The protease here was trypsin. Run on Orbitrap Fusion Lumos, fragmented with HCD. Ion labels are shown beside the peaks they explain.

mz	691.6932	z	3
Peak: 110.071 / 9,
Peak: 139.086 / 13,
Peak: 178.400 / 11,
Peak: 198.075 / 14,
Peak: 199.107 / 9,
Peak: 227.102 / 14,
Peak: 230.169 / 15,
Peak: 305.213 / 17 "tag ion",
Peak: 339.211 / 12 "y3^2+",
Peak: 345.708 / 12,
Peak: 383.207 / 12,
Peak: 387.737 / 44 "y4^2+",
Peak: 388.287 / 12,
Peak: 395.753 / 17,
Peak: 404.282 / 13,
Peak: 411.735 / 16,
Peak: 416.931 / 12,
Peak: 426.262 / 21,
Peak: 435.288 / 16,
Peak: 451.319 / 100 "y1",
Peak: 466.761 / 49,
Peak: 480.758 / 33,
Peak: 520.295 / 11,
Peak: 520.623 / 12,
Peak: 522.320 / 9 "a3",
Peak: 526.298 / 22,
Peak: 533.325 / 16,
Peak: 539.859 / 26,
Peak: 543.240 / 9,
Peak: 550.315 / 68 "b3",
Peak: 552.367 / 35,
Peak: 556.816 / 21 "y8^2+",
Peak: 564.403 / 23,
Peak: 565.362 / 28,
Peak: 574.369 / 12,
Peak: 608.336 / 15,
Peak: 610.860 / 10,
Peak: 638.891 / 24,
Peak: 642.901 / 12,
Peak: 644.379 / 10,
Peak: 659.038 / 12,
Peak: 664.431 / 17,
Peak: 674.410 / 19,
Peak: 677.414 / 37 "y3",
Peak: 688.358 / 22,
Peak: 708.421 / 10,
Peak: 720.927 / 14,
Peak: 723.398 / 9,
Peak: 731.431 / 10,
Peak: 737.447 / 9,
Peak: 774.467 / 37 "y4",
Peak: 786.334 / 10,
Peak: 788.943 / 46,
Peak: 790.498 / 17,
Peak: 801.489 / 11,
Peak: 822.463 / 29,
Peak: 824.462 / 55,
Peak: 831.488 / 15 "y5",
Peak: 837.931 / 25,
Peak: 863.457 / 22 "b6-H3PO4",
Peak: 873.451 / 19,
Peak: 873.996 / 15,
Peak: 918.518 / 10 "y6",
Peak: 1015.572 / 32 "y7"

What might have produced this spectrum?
{"(+304.21)-SSAPFS(+79.97)PPSGPPEK(+304.21)": "99%"}

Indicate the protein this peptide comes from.
Rootletin (CROCC, Q5TZA2), residues 2004 to 2017.

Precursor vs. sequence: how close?
Calculated m/z: 691.6898; error: +4.9 ppm.

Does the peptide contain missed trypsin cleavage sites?
Count: 0.

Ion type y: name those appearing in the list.
y1, y3, y4, y5, y6, y7 and y8.